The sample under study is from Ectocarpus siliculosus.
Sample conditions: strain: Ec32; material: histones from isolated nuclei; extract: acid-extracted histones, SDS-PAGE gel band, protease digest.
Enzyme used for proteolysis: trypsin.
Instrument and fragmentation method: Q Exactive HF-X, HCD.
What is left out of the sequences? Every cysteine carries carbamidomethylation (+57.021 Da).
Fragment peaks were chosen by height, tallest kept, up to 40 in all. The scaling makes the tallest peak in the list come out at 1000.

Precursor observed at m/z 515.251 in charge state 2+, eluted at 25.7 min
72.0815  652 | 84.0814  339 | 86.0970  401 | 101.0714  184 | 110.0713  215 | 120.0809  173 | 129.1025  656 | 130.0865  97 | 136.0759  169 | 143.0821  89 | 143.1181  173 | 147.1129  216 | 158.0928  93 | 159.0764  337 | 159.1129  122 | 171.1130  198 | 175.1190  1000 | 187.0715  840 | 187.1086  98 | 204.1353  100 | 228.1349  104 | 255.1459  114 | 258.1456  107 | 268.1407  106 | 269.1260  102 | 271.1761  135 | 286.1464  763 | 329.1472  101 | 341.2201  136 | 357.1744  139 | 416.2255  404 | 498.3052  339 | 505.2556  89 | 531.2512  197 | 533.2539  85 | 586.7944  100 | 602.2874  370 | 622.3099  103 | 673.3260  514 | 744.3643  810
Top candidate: DAVAAADGSPR 0.99
Modifications: none
Molecular formula: C41H68N14O17
Share of listed intensity explained: 56%
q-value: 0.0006
Organism: Ectocarpus siliculosus
Explained peaks: 175.1190 (y1); 187.0715 (b2); 744.3643 (y8); 72.0815 (immonium V); 673.3260 (y7); 416.2255 (y4); 602.2874 (y6); 159.0764 (a2); 171.1130 (int. AV); 531.2512 (y5); 143.1181 (int. AV-CO); 357.1744 (b4); 255.1459 (y2-NH3); 258.1456 (a3); 329.1472 (int. AAAD); 158.0928 (y1-NH3); 143.0821 (int. AA)